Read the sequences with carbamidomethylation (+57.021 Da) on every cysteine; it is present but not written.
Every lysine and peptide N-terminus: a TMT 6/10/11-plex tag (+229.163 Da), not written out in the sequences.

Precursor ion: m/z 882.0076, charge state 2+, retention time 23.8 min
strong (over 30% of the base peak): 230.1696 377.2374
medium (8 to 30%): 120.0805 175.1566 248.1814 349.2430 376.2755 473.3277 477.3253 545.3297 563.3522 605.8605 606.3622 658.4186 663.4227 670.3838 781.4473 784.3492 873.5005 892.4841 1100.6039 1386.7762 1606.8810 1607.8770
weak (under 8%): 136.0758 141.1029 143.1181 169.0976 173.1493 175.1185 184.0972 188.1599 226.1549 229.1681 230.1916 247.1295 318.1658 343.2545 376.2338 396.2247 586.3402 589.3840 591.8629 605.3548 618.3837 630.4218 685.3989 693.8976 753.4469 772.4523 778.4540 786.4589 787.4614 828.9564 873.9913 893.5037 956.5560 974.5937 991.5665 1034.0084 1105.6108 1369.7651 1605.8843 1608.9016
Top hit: FPAINVNDSVTK (99%)
Formula: C74[13C]8H133N17[15N]2O23 | Error: -1.4 ppm | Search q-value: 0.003 | From protein: Adenosylhomocysteinase (ahcY, A0A3T1CI83) | Position in protein: 213-224 | Taxon: Qipengyuania flava | Observed mass: 1762.001 Da | Termini: one end was not made by the enzyme | Residues whose order the peaks leave open: P2-A3, S9-V10
Assignments: 230.1696: tag ion, 377.2374: b1, 1386.7762: y11, 349.2430: a1, 376.2755: y1, 663.4227: y4, 477.3253: y2, 658.4186: b4, 892.4841: y6, 120.0805: Imm-F, 1100.6039: b8, 545.3297: b3, 873.5005: parent-17^2, 693.8976: y11^2, 1105.6108: y8, 772.4523: b5, 991.5665: y7, 396.2247: internal-PAIN, 169.0976: internal-PA, 630.4218: a4, 141.1029: internal-PA-28, 778.4540: y5, 1369.7651: y11-17

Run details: The biological source of the sample is Qipengyuania flava. Sample conditions: strain: 21-3; genome: CP032228; material: cells; genotype: wild type; medium: 2216E marine broth in artificial seawater. Digestion enzyme: trypsin. Peptides were fragmented with HCD and the spectra were recorded on Q Exactive Plus.